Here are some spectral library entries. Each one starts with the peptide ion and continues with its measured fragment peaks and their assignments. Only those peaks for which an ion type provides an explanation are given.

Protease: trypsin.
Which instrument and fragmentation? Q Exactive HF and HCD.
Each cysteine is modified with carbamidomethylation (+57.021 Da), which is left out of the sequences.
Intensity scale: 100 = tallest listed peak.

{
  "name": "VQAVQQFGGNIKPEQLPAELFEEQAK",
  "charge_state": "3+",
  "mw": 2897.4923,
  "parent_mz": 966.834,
  "data": {"101.071": [16, "imm Q"], "120.080": [12, "imm F"], "129.102": [34, "y1-H2O"], "143.117": [9, "int. AV-CO"], "147.112": [8, "y1"], "169.096": [7, "int. PA"], "171.112": [7, "int. AV"], "200.102": [8, "int. QA"], "200.138": [11, "a2"], "211.107": [23, "b2-NH3"], "218.149": [8, "y2"], "227.102": [7, "int. PE"], "228.133": [100, "b2"], "229.092": [10, "int. GGN"], "257.123": [10, "int. QQ"], "282.144": [7, "b3-NH3"], "298.137": [9, "int. PAE"], "299.170": [99, "b3"], "346.207": [7, "y3"], "355.159": [17, "int. PEQ"], "370.244": [10, "a4"], "398.238": [13, "b4"], "468.242": [9, "int. PEQL"], "475.248": [9, "y4"], "604.292": [9, "y5"], "751.358": [10, "y6"], "864.443": [8, "y7"], "1049.544": [8, "y19 2+"], "1123.072": [10, "y20 2+"], "1161.573": [42, "y10"], "1242.627": [10, "y22-NH3 2+"], "1336.190": [8, "y24 2+"], "1628.811": [22, "y14"]}
}
Confidence: confident, 99%